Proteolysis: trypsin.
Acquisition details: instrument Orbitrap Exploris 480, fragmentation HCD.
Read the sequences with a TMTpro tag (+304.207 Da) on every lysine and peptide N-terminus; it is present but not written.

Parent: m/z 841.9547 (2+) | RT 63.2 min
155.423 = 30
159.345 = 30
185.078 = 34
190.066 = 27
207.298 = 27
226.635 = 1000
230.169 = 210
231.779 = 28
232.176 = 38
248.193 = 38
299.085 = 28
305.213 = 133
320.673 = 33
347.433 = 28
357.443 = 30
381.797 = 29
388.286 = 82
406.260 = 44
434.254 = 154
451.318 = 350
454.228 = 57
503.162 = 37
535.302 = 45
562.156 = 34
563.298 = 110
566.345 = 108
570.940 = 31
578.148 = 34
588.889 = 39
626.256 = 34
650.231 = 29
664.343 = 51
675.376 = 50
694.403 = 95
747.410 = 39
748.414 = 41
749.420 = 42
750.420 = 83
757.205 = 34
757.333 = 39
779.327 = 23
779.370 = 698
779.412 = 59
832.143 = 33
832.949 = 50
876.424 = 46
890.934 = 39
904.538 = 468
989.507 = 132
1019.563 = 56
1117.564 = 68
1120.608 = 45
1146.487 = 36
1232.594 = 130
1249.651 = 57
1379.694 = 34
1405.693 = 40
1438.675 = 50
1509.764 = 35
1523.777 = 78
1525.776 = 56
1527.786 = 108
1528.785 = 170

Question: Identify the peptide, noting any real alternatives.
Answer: EETDPLQDK
ID confidence: 0.99

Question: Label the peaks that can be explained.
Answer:
b4	779.370
y5	904.538
y1	451.318
b1	434.254
whole tag	305.213
b6	989.507
b8	1232.594
b2	563.298
y2	566.345
y3	694.403
b7	1117.564
y8	1249.651
int(DPLQ)	454.228
y6	1019.563
b3	664.343
parent-H2O(2+)	832.949
b5	876.424
a2	535.302
y7	1120.608
a1	406.260

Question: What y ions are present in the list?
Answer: y1, y2, y3, y5, y6, y7 and y8.

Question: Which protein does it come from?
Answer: Protein FAM210A (Fam210a, Q8BGY7), residues 111 to 119.